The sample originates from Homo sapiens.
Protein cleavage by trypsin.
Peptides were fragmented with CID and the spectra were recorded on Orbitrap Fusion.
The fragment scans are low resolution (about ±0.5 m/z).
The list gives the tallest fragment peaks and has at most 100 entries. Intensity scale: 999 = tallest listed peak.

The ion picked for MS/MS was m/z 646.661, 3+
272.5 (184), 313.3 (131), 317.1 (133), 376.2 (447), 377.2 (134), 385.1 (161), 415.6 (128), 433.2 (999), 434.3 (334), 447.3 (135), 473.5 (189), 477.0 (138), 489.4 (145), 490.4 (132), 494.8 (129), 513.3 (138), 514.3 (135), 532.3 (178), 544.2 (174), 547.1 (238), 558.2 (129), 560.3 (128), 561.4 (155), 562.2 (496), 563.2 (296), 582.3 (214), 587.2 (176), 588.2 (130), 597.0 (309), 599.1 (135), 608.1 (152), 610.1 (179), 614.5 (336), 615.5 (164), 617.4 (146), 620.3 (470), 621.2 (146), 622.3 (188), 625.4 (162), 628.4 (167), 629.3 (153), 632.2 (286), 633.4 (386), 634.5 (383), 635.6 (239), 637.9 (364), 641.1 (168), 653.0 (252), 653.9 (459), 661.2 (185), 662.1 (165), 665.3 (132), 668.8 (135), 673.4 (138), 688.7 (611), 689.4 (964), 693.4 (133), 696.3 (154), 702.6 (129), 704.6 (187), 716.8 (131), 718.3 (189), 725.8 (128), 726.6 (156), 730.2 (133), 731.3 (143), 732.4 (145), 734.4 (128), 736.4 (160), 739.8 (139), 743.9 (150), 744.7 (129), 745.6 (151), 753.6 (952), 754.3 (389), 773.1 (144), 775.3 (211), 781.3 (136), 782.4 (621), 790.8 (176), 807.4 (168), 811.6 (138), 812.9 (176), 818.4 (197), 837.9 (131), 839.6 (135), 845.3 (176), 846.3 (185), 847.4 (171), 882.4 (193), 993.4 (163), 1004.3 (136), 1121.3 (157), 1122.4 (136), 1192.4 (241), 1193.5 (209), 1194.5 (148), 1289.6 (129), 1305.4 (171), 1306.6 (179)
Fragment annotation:
ion	m/z
y1	376.2
y1 iso1	377.2
y2	433.2
y2 iso1	434.3
b5	532.3
y3-H2O	544.2
b10 2+	561.4
y3	562.2
y9 2+	582.3
b11 2+	597.0
y4	633.4
b6	661.2
b13 2+	688.7
b14 2+	753.6
b7	775.3
b8	846.3
y14 2+	882.4
b9	993.4
b10	1121.3
b10 iso1	1122.4
b11	1192.4
b11 iso1	1193.5
b12	1305.4
Candidate sequences: {"SSDEIENAFQALAEGK(tmt)": "high, 99%"}
Formula: C80[13C]4H133N20[15N]O31
Theoretical neutral mass: 1936.9581 Da
Matched intensity: 33%
Bonds covered: 12 of 15
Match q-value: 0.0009
Protein: Spectrin alpha chain, erythrocytic 1 (SPTA1, P02549)
Position in protein: 2353-2368
Precursor neutral mass: 1936.961 Da
Order not fixed by the main ion series: D3-I5